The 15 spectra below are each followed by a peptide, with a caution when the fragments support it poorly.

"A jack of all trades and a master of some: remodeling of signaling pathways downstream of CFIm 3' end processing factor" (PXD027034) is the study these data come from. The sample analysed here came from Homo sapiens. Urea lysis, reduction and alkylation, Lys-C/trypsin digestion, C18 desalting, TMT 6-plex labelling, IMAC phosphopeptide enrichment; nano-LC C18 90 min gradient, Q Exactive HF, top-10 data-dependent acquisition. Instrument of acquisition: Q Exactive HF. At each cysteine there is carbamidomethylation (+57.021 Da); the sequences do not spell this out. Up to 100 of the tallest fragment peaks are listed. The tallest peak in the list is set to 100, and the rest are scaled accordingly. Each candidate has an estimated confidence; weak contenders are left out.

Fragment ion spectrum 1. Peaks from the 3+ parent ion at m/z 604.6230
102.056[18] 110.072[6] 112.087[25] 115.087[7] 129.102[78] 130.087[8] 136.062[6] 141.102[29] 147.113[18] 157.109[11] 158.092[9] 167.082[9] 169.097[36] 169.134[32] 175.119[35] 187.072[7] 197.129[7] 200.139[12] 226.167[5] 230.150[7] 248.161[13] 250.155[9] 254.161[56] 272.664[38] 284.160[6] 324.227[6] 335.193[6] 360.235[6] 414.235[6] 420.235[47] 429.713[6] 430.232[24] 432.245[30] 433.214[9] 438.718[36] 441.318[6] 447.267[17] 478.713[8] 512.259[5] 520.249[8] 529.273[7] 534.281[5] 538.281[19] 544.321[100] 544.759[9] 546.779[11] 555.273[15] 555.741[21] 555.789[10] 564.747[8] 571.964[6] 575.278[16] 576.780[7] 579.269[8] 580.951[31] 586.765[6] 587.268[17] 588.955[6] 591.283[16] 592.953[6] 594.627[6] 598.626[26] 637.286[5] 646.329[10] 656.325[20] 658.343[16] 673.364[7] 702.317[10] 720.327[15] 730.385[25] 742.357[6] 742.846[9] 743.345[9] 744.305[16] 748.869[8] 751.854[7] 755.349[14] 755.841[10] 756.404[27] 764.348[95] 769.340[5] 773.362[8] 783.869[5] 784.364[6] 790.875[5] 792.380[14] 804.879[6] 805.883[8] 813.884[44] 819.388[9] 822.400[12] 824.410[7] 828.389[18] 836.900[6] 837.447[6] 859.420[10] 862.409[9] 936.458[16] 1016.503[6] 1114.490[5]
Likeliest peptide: AKKLTS(ph)DEEGEPSGKR, fair; or AKKLT(ph)SDEEGEPSGKR, speculative
The site of the modification is ambiguous.
Protein match: RNA polymerase-associated protein LEO1 (LEO1, Q8WVC0) | Protein's organism: Homo sapiens
Peak assignments (first sequence): 175.12 y1, 360.24 y3, 447.27 y4, 544.32 y5, 272.66 y5++, 673.36 y6, 730.39 y7, 859.42 y8, 580.95 y15+++, 200.14 b2, 441.32 b4, 157.11 y1-H2O, 158.09 y1-NH3, 586.77 y11-H3PO4++, 637.29 y12-H3PO4++, 862.41 y15-NH3++, 571.96 prec-H3PO4+++, 598.63 prec-H2O+++, 102.06 immonium E, 112.09 immonium R-NH3

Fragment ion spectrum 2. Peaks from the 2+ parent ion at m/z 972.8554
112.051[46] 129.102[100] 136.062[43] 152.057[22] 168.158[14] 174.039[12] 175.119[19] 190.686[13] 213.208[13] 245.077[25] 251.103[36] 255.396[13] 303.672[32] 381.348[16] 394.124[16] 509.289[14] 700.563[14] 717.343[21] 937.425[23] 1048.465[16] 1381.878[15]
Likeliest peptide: no reliable match

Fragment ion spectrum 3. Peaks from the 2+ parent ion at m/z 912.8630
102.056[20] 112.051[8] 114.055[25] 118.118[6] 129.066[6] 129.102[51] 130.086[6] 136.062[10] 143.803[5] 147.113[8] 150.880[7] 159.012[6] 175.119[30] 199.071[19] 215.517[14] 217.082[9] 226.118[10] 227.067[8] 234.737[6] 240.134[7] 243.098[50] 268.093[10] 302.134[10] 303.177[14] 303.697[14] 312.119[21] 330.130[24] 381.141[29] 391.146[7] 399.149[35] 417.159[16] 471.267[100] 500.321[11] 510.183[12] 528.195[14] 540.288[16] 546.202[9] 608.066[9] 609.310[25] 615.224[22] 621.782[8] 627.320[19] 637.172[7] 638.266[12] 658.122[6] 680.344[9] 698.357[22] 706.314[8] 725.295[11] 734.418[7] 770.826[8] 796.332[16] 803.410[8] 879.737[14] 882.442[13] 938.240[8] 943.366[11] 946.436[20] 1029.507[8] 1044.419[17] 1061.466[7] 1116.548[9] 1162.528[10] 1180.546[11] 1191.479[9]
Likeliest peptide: no confident match

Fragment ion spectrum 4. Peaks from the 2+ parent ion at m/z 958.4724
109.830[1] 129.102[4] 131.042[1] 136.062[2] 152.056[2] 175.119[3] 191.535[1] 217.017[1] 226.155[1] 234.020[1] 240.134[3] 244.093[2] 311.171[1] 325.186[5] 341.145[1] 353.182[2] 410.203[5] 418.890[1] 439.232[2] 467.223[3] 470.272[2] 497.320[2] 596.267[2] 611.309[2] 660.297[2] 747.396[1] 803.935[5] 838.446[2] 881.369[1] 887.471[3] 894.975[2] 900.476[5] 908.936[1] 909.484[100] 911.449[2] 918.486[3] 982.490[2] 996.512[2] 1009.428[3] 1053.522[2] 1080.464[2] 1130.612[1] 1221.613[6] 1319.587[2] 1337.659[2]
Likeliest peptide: unidentified

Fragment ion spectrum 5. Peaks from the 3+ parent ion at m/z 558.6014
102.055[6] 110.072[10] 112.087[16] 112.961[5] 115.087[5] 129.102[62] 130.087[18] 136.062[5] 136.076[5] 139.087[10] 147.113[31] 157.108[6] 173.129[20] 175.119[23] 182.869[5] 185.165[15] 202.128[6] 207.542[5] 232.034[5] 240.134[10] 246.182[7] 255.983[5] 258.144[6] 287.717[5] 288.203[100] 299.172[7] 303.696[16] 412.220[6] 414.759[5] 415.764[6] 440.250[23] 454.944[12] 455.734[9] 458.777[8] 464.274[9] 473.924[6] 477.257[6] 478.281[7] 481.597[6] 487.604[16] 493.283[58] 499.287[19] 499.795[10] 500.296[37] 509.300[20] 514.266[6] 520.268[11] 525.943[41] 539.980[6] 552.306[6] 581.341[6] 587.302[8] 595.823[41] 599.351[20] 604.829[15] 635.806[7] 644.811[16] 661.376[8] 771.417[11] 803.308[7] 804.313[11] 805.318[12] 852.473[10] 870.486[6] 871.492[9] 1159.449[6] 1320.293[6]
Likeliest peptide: unknown

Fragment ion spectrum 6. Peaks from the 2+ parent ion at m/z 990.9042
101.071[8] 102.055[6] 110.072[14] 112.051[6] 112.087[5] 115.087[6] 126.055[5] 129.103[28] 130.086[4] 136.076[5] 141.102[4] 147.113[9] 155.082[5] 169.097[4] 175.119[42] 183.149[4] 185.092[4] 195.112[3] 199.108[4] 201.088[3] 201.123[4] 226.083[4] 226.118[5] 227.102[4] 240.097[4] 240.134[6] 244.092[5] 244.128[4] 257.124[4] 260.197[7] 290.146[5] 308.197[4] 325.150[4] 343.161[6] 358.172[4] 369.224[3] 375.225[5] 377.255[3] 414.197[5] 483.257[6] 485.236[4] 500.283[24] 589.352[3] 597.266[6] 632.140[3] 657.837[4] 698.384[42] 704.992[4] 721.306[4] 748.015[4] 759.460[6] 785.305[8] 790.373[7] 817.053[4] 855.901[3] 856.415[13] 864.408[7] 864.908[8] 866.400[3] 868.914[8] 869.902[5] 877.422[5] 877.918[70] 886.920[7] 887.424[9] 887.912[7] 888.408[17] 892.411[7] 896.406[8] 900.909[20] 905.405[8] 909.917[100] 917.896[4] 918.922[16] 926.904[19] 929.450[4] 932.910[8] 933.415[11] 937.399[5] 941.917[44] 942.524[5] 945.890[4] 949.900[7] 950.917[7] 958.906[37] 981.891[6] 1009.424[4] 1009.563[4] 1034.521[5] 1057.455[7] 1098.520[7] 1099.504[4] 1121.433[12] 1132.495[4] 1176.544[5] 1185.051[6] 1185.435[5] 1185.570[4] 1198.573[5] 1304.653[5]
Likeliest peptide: none found

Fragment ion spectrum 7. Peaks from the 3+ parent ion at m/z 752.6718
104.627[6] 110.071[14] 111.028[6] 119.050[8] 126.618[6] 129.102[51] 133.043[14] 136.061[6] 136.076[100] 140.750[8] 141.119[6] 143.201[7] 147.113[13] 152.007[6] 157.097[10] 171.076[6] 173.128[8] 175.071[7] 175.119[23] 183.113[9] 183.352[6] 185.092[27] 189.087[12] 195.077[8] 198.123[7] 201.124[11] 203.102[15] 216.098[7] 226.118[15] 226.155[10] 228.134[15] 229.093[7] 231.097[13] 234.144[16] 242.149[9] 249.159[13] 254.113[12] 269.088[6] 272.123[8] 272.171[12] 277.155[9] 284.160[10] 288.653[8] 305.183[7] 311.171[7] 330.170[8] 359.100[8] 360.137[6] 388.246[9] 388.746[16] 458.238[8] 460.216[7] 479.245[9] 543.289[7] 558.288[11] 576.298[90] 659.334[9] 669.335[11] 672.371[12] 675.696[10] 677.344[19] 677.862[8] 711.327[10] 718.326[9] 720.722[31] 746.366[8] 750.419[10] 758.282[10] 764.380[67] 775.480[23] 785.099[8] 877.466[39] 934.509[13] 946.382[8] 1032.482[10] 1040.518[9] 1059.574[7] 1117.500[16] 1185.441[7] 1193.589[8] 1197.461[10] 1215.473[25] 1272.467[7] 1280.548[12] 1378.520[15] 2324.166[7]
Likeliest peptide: no reliable match

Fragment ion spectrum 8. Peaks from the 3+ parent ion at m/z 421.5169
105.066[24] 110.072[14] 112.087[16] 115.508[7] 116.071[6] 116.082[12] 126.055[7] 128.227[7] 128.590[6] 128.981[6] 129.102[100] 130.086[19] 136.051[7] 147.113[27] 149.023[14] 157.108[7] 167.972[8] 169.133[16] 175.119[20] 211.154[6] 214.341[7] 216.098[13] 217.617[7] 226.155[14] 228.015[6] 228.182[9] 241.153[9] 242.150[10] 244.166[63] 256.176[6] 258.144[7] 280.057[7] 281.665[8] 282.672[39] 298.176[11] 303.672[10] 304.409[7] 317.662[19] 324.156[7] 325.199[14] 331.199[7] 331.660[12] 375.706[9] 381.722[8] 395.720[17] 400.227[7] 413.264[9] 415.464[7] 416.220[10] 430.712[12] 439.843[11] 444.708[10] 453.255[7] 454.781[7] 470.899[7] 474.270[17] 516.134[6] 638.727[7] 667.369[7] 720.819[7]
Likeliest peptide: no confident match

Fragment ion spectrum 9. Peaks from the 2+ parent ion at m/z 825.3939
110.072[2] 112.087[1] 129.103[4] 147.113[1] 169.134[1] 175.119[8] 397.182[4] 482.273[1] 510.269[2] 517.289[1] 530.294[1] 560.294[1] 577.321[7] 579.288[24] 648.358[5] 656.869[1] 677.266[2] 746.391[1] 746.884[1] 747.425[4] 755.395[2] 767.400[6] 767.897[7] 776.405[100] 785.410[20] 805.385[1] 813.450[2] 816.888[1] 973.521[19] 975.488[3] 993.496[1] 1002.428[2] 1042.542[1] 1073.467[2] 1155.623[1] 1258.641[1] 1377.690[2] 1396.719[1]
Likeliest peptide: none found

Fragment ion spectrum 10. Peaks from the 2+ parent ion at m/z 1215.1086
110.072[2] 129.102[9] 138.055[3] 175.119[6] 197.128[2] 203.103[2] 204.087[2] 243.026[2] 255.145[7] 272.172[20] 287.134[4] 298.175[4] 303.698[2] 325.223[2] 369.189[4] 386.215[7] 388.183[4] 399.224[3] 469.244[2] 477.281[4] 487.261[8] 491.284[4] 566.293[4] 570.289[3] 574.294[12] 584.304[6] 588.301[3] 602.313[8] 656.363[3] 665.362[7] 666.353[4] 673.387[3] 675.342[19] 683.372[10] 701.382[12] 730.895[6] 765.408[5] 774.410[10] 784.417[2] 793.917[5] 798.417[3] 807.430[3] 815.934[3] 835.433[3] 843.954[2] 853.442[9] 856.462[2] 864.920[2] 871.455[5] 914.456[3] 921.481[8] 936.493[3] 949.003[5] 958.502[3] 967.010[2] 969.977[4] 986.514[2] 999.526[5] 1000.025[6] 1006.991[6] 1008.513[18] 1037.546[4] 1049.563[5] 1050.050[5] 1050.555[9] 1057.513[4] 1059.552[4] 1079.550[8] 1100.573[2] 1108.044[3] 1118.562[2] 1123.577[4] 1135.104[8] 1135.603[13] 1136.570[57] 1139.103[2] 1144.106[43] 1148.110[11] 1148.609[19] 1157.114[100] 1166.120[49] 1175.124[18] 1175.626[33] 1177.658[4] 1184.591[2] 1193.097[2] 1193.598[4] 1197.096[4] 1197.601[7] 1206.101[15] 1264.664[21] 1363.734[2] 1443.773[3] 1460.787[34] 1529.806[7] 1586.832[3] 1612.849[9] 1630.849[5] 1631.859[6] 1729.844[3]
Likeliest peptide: LTTTGQVTS(ph)PVKGASFVTSTNPR, firm
PTMs: phosphorylation on S9 | Protein match: DNA ligase 3 (LIG3, P49916) | Protein's organism: Homo sapiens
Peak assignments: 175.12 y1, 272.17 y2, 386.22 y3, 487.26 y4, 574.29 y5, 675.34 y6, 774.41 y7, 921.48 y8, 1008.51 y9, 1079.55 y10, 1136.57 y11, 1264.66 y12, 1363.73 y13, 1460.79 y14, 730.90 y14++, 864.92 y16++, 914.46 y17++, 1006.99 y19++, 1057.51 y20++, 1108.04 y21++, 602.31 b6, 701.38 b7, 255.15 y2-NH3, 369.19 y3-NH3, 1118.56 y11-H2O, 1529.81 y15-H3PO4, 765.41 y15-H3PO4++, 1630.85 y16-H3PO4, 815.93 y16-H3PO4++, 969.98 y18-NH3++, 197.13 b2-H2O, 298.18 b3-H2O, 399.22 b4-H2O, 584.30 b6-H2O, 683.37 b7-H2O, 784.42 b8-H2O, 871.46 b9-H3PO4, 673.39 a7, 1166.12 prec-H3PO4++, 1206.10 prec-H2O++, 203.10 int TT, 287.13 int TGQ, 325.22 int PVK, 388.18 int TTGQ, 1631.86 y16-H3PO4 13C

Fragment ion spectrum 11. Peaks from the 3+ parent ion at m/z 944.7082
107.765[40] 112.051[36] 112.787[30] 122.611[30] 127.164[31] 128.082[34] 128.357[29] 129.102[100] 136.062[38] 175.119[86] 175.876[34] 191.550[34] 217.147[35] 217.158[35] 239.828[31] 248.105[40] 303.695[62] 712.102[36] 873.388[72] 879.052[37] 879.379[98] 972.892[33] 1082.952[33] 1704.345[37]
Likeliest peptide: no confident match

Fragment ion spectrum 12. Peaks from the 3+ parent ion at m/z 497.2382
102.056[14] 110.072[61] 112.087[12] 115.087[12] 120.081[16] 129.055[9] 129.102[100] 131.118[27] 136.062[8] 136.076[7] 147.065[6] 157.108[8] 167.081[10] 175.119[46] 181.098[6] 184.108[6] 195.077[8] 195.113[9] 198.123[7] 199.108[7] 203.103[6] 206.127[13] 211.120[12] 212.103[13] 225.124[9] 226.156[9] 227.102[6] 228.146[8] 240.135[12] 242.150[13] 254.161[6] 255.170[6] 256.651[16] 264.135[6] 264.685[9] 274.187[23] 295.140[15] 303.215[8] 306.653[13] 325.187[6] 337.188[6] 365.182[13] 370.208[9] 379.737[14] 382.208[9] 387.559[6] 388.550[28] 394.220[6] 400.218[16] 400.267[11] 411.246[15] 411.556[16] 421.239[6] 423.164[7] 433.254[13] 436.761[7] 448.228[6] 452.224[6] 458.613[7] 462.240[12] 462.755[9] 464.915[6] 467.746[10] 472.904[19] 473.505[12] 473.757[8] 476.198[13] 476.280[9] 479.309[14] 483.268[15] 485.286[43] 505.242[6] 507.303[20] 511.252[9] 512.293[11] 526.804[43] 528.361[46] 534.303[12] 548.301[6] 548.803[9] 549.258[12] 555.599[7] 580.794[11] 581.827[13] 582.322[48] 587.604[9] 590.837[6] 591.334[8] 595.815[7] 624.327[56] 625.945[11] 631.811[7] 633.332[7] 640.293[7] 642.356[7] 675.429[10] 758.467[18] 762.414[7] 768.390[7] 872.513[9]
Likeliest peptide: LQT(ph)PNT(ph)FPKRK, firm
PTMs: phosphorylation on T3 and phosphorylation on T6 | Protein match: Nucleolar and coiled-body phosphoprotein 1 (NOLC1, Q14978) | Protein's organism: Homo sapiens
Peak assignments: 303.22 y2, 528.36 y4, 264.69 y4++, 675.43 y5, 242.15 b2, 423.16 b3, 129.10 y1-H2O, 758.47 y6-H3PO4, 379.74 y6-H3PO4++, 872.51 y7-H3PO4, 436.76 y7-H3PO4++, 485.29 y8-H3PO4++, 225.12 b2-NH3, 325.19 b3-H3PO4, 112.09 immonium R-NH3, 120.08 immonium F

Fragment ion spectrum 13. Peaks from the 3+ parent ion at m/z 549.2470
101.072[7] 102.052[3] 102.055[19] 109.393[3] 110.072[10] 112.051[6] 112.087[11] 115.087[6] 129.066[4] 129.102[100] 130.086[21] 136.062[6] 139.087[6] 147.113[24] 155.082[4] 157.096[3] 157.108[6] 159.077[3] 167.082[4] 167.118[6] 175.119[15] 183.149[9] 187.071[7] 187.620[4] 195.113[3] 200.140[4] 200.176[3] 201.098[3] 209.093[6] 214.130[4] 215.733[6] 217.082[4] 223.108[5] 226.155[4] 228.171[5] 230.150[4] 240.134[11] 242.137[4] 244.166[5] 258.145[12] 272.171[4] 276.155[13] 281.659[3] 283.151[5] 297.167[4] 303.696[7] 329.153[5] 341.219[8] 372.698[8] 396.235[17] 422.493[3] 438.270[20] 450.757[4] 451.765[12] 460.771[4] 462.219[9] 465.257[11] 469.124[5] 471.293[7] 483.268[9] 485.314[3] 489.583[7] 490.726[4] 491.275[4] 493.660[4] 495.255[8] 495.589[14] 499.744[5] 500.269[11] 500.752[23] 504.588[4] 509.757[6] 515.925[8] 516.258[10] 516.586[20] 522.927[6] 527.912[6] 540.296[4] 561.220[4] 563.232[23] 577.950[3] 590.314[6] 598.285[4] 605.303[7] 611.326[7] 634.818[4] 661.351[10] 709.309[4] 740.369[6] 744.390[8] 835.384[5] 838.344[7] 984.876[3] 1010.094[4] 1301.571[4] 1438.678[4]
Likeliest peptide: RGS(ph)LSQEM(ox)AKGEEK, good
PTMs: phosphorylation on S3 and oxidation on M8 | Protein match: Biorientation of chromosomes in cell division protein 1-like 1 (BOD1L1, Q8NFC6) | Protein's organism: Homo sapiens
Peak assignments: 147.11 y1, 276.16 y2, 462.22 y4, 590.31 y5, 661.35 y6, 214.13 b2, 709.31 b6, 838.34 b7, 129.10 y1-H2O, 130.09 y1-NH3, 258.15 y2-H2O, 744.39 y7-CH4SO, 283.15 b3-H3PO4, 396.24 b4-H3PO4, 483.27 b5-H3PO4, 563.23 b5-H2O, 242.14 b5-H3PO4++, 611.33 b6-H3PO4, 740.37 b7-H3PO4, 516.59 prec-H3PO4+++, 527.91 prec-CH4SO+++, 101.07 immonium Q, 102.06 immonium E, 112.09 immonium R-NH3

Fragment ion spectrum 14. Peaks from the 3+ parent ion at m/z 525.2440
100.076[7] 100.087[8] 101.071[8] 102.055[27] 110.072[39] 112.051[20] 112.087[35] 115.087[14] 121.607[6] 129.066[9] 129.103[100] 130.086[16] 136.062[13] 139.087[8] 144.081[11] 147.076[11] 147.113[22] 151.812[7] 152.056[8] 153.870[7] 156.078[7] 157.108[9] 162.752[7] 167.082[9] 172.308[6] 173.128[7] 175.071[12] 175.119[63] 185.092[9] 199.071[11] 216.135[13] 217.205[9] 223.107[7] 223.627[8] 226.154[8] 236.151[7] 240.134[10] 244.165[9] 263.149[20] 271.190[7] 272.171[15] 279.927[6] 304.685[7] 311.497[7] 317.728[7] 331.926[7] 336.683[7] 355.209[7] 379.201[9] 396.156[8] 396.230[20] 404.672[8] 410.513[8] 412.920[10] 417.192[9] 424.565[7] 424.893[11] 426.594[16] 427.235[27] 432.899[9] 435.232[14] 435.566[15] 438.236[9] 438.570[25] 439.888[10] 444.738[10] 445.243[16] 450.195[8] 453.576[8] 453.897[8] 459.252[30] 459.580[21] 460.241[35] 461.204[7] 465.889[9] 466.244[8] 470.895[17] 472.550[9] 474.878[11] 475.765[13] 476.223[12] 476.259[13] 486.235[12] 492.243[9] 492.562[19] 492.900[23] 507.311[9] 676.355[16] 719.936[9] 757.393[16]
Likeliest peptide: unassigned

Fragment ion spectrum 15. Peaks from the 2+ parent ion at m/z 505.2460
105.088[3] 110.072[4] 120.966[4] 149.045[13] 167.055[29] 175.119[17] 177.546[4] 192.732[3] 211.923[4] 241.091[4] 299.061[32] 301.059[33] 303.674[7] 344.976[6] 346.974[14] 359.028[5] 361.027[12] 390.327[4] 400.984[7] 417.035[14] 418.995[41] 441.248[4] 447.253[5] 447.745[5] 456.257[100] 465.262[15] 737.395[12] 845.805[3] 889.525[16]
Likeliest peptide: not identified